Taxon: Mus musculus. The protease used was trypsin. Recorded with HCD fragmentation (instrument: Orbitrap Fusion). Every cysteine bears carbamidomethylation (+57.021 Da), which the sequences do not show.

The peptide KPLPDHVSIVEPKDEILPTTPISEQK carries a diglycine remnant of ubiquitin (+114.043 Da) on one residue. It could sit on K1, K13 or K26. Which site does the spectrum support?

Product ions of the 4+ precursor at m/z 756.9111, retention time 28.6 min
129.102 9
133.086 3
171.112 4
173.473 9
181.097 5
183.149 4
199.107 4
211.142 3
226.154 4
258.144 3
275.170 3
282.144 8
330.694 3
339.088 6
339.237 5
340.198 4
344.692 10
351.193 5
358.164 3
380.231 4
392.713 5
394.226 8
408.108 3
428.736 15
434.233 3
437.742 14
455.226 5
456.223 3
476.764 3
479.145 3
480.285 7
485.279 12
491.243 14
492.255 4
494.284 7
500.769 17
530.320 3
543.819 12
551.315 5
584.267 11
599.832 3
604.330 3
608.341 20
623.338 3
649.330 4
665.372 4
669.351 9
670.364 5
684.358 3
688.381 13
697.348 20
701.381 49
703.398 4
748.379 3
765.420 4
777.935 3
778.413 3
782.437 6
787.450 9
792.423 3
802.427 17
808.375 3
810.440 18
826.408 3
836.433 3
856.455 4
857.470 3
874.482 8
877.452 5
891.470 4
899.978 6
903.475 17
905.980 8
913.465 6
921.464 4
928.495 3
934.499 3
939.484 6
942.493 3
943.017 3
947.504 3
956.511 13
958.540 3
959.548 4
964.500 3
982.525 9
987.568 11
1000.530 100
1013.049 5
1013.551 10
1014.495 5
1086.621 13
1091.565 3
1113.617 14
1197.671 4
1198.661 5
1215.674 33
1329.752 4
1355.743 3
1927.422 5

The fragment evidence, b8^2 at 437.742, b11^2 at 608.341 and b11 at 1215.674, agrees with K13 but not with K1. Localization to K13 is in line with y6 at 701.381, y8 at 903.475 and y9 at 1000.530; localization to K26 is not. The modified residue is K13: KPLPDHVSIVEPK[GG]DEILPTTPISEQK.

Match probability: 99%
Explained peaks: 1000.530 is y9 | 701.381 is y6 | 1215.674 is b11 | 697.348 is internal PK[GG]DEI | 608.341 is b11^2 | 810.440 is internal PK[GG]DEIL | 903.475 is y8 | 802.427 is y7 | 500.769 is y9^2 | 428.736 is b8-18^2 | 437.742 is b8^2 | 1113.617 is y10 | 491.243 is y4 | 1086.621 is b10 | 956.511 is b16^2 | 688.381 is b6 | 543.819 is b10^2 | 485.279 is b9-18^2 | 987.568 is b9 | 584.267 is internal EPK[GG]D | 1013.551 is b17^2 iso1 | 344.692 is b6^2 | 129.102 is y1-18 | 982.525 is y9-18 | 787.450 is b7 | 874.482 is b8 | 394.226 is b7^2 | 494.284 is b9^2 | 899.978 is b15^2 | 455.226 is internal PK[GG]D | 181.097 is internal PT-18 | 392.713 is y7-18^2 | 1013.049 is b17^2 | 551.315 is b5 | 351.193 is y6^2 | 670.364 is b6-18 | 339.237 is b3 | 1198.661 is b11-17 | 649.330 is internal PDHVSI | 891.470 is b15-17^2 | 340.198 is internal PK[GG] | 226.154 is b2 | 1197.671 is b11-18 | 856.455 is b8-18 | 492.255 is y9-17^2 | 183.149 is internal PL-28 | 171.112 is internal PT-28 | 199.107 is internal PT | 211.142 is internal PL | 258.144 is y2-17 | 599.832 is b11-17^2 | 275.170 is y2 | 1355.743 is y12 | 777.935 is b13^2 | 684.358 is y6-17 | 604.330 is y5 | 947.504 is b16-18^2